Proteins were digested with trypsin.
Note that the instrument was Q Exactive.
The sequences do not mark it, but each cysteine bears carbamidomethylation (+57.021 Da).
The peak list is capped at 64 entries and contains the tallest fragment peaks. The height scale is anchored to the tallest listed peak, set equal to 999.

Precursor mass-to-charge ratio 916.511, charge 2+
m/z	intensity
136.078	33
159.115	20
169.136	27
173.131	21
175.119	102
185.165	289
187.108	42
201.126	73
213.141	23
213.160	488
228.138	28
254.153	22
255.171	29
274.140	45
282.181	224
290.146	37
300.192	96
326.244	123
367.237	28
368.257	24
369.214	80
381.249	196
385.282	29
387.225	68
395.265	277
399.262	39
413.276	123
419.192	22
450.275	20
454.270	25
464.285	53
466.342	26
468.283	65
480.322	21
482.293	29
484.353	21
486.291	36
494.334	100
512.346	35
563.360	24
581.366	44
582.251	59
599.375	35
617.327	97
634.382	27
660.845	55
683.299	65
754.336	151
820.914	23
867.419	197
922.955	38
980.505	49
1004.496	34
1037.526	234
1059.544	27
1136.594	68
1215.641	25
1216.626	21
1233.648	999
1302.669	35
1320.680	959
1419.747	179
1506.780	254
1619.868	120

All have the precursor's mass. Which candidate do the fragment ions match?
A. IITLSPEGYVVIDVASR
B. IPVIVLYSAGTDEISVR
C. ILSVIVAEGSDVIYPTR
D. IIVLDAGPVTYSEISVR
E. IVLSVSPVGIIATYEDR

E.

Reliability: firm
Peak identities:
* 175.119 = y1
* 290.146 = y2
* 419.192 = y3
* 582.251 = y4
* 683.299 = y5
* 754.336 = y6
* 867.419 = y7
* 980.505 = y8
* 1037.526 = y9
* 1136.594 = y10
* 1233.648 = y11
* 617.327 = y11^2
* 1320.680 = y12
* 660.845 = y12^2
* 1419.747 = y13
* 1506.780 = y14
* 1619.868 = y15
* 213.160 = b2
* 326.244 = b3
* 413.276 = b4
* 512.346 = b5
* 599.375 = b6
* 1215.641 = y11-H2O
* 1216.626 = y11-NH3
* 1302.669 = y12-H2O
* 395.265 = b4-H2O
* 494.334 = b5-H2O
* 581.366 = b6-H2O
* 185.165 = a2
* 385.282 = a4
* 187.108 = SV internal
* 274.140 = SVS internal
* 282.181 = VLS-H2O internal
* 300.192 = VLS internal
* 387.225 = LSVS internal
* 399.262 = VLSV internal
* 136.078 = immonium Y